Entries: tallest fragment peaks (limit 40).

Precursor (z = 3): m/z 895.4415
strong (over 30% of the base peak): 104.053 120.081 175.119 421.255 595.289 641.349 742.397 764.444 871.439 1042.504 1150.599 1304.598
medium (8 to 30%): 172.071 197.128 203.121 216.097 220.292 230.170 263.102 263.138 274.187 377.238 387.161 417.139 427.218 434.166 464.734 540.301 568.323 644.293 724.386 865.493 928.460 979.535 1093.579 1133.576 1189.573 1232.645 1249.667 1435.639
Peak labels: 175.119 y1 | 274.187 y2 | 421.255 y3 | 568.323 y4 | 764.444 y6 | 865.493 y7 | 979.535 y8 | 1093.579 y9 | 1150.599 y10 | 1249.667 y11 | 377.238 b1 | 540.301 b2 | 641.349 b3 | 742.397 b4 | 871.439 b5 | 928.460 b6 | 1042.504 b7 | 1189.573 b8 | 1304.598 b9 | 1435.639 b10 | 1133.576 y10-NH3 | 1232.645 y11-NH3 | 724.386 b4-H2O | 172.071 int GN | 197.128 int PV | 216.097 int NT | 263.102 int FD | 387.161 int GNNT | 434.166 int GNFD | 104.053 Imm-M | 120.081 Imm-F | 230.170 intact tag
Proposed sequence: [TMT6plex]-FYTTEGNFDMVGNNTPVFFVR
Chance of being right: 0.99
Modified residues: a TMT 6/10/11-plex tag on the N-terminus | Elemental formula: C121[13C]4H179N28[15N]O35S | Precursor mass error: +3.1 ppm | Share of listed intensity explained: 89% | Bond coverage: 19 of 20 | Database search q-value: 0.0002 | Neutral mass: 2683.303 Da

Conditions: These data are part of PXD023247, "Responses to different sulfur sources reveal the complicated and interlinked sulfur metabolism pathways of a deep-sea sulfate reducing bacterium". Source organism: Oceanidesulfovibrio marinus. The sample: run type: fraction series; strain: CS1; material: cells. The peptides result from digestion with trypsin. Instrument: Q Exactive Plus; fragmentation: HCD.